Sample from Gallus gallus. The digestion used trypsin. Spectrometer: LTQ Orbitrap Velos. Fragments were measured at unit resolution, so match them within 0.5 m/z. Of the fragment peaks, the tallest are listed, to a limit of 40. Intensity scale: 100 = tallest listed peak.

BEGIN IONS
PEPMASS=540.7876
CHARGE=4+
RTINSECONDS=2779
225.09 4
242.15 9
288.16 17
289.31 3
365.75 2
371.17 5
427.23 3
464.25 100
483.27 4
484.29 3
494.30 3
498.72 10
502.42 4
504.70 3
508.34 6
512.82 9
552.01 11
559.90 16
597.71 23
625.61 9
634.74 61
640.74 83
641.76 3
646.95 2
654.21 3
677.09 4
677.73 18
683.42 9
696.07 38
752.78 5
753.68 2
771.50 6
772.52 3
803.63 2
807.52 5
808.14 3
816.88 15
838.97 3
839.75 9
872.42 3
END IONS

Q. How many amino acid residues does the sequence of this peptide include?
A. It has 19 residues.

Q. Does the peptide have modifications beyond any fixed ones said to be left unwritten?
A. The answer is no.

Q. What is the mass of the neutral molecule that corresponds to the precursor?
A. Taking the proton mass 1.00728 off the m/z and then multiplying by 4 gives 2159.121 Da.

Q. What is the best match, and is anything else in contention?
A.
* IQEIATDPGAEKNYKVDLR [0.99]

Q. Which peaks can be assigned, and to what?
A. 225.09 = b2-NH3 | 242.15 = b2 | 288.16 = y2 | 371.17 = b3 | 464.25 = y12^3 | 498.72 = b10^2 | 559.90 = y15^3 | 597.71 = y16^3 | 640.74 = y17^3 | 646.95 = y11^2 | 683.42 = y18^3 | 771.50 = b7 | 772.52 = b7 M+1 | 803.63 = y14^2 | 838.97 = y15^2

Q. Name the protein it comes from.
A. Mucin-5B (MUC5B, Q98UI9), residues 941 to 959 (not unique: other genes encoding it, 1).

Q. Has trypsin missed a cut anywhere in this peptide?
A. Uncut after K12 and K15; total 2.